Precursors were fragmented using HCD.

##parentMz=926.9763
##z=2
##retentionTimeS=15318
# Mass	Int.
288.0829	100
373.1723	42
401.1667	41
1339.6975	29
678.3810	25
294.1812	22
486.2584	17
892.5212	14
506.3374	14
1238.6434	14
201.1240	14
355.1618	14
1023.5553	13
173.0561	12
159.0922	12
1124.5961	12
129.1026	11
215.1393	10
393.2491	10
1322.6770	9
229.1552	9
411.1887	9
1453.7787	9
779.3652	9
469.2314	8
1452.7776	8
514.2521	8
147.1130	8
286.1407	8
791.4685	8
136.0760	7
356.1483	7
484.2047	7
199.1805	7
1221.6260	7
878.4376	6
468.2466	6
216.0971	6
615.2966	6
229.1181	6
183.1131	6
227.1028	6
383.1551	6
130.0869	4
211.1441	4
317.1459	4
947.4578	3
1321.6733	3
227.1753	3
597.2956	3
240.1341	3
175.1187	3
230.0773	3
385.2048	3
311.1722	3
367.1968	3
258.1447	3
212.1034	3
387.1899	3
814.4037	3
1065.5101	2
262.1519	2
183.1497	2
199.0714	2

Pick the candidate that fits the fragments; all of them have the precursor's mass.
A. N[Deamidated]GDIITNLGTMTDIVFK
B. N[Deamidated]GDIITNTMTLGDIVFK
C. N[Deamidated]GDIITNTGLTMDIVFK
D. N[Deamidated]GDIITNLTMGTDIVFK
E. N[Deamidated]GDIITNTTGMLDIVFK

B fits best.

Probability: 99%
Annotation: 129.1026 y1-18 | 130.0869 y1-17 | 147.1130 y1 | 173.0561 b2 | 199.1805 internal II-28 | 201.1240 internal DI-28 | 215.1393 internal IT | 216.0971 internal TN | 227.1753 internal II | 229.1181 internal DI | 286.1407 internal GDI | 288.0829 b3 | 294.1812 y2 | 317.1459 internal TNT | 373.1723 a4 | 383.1551 b4-18 | 387.1899 internal TLGD | 393.2491 y3 | 401.1667 b4 | 486.2584 a5 | 506.3374 y4 | 514.2521 b5 | 597.2956 b6-18 | 615.2966 b6 | 678.3810 y6 | 791.4685 y7 | 892.5212 y8 | 1023.5553 y9 | 1124.5961 y10 | 1221.6260 y11-17 | 1238.6434 y11 | 1321.6733 y12-18 | 1322.6770 y12-17 | 1339.6975 y12 | 1452.7776 y13 | 1453.7787 y13 iso1